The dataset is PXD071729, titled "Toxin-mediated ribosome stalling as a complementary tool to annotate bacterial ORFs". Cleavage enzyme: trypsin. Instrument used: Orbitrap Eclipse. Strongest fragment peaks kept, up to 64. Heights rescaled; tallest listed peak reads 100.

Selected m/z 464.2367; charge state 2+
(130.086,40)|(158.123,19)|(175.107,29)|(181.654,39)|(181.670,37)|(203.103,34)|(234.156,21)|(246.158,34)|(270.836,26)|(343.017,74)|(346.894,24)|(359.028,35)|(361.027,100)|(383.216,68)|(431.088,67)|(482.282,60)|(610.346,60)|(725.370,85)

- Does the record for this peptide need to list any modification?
  Nope.

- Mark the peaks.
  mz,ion
246.158,y2+ +AR
383.216,y3+ +H
482.282,y4+ +V
610.346,y5+ +Q
725.370,y6+ +D
203.103,b2+ +TT
175.107,a2+

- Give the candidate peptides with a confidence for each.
  1. TTDQVHAR - almost certain, 99%

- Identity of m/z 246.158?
  Peak at m/z 246.158, assigned y2+: the last 2 residues (AR), charge 1+.